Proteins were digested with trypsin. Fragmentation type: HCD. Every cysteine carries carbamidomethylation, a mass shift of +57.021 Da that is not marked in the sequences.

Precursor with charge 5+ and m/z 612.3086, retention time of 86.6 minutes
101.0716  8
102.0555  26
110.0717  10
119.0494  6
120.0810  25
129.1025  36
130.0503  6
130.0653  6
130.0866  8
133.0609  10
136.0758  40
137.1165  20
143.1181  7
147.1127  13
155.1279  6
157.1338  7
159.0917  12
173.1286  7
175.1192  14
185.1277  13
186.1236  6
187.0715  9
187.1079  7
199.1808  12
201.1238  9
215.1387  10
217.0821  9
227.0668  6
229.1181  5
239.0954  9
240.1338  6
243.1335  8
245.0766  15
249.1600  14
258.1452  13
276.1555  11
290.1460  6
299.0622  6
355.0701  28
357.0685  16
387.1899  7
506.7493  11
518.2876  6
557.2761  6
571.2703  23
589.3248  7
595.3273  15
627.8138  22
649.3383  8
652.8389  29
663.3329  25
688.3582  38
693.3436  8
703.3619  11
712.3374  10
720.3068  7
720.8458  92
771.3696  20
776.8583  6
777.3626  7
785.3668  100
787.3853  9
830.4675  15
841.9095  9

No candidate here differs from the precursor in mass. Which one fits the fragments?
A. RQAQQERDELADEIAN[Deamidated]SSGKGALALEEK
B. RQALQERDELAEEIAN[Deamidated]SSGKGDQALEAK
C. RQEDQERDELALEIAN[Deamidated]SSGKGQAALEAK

(A)

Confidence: 0.98
Interpreted peaks: 101.0716 is imm(Q) | 102.0555 is imm(E) | 129.1025 is y1-H2O+ | 130.0866 is y1-NH3+ | 147.1127 is y1+ | 157.1338 is internal-LA-CO | 185.1277 is internal-LA | 186.1236 is internal-GK | 187.0715 is internal-AD | 215.1387 is internal-EL-CO | 217.0821 is internal-DE-CO | 227.0668 is internal-DE-H2O | 243.1335 is internal-EL | 245.0766 is internal-DE | 258.1452 is y2-H2O+ | 276.1555 is y2+ | 387.1899 is y3-H2O+ | 506.7493 is b8++ | 518.2876 is y4+ | 571.2703 is b9++ | 589.3248 is y5+ | 595.3273 is y12++ | 627.8138 is b10++ | 652.8389 is y13++ | 663.3329 is b11++ | 688.3582 is y14++ | 712.3374 is b12-NH3++ | 720.8458 is b12++ | 776.8583 is b13-NH3++ | 777.3626 is b13-NH3++ M+1 | 785.3668 is b13++ | 830.4675 is y8+ | 841.9095 is b14++